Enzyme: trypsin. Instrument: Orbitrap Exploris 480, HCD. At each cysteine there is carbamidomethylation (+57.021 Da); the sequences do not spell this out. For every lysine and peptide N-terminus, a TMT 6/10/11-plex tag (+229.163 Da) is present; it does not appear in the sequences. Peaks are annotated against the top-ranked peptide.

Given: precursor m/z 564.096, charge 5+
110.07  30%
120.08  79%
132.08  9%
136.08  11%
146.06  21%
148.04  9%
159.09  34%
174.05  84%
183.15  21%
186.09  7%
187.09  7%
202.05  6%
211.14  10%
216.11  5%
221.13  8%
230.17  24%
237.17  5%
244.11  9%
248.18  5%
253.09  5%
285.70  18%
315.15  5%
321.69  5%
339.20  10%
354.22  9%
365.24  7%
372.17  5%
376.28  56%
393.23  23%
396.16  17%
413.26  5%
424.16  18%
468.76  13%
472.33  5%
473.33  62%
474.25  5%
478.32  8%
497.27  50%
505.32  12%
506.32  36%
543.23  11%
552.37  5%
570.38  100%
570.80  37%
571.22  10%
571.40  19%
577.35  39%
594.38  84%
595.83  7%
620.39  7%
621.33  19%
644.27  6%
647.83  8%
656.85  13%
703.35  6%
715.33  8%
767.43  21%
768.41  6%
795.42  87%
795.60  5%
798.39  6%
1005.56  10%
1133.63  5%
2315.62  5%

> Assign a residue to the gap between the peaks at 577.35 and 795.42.
The interval measures 218.07 and matches tryptophan (W) with dioxidation, residue mass 218.07.

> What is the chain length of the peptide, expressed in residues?
Residues: 21.

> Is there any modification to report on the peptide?
Yes. On the peptide: dioxidation on W4.

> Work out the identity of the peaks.
110.07: imm(H), 120.08: imm(F), 136.08: imm(Y), 159.09: imm(W), 183.15: internal PL-CO, 186.09: internal QG, 211.14: internal PL, 230.17: intact tag, 237.17: y(2)++, 244.11: internal GW, 253.09: internal DH, 285.70: y(3)++, 315.15: internal WQ, 339.20: internal PLQ, 354.22: y(4)++, 365.24: a(1), 372.17: internal QGW, 376.28: y(1), 393.23: b(1), 468.76: y(7)++, 473.33: y(2), 478.32: a(2), 497.27: y(8)++, 506.32: b(2), 552.37: y(3)-H2O, 570.38: y(3), 570.80: y(9)++, 577.35: b(3), 621.33: y(10)++, 647.83: y(11)-H2O++, 656.85: y(11)++, 767.43: a(4), 795.42: b(4), 1005.56: b(6), 1133.63: b(7)

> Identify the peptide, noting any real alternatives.
YIAW(+31.99)PLQGWQATFGGGDHPPK 90%

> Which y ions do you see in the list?
y1, y2, y3, y4, y7, y8, y9, y10 and y11.

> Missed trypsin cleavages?
Missed sites: 0.

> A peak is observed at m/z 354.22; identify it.
What appears at m/z 354.22 is y(4)++, namely the last 4 residues (HPPK), charge 2+.

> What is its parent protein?
Glutathione S-transferase class-mu 26 kDa isozyme (P08515, Schistosoma japonicum), residues 198 to 218.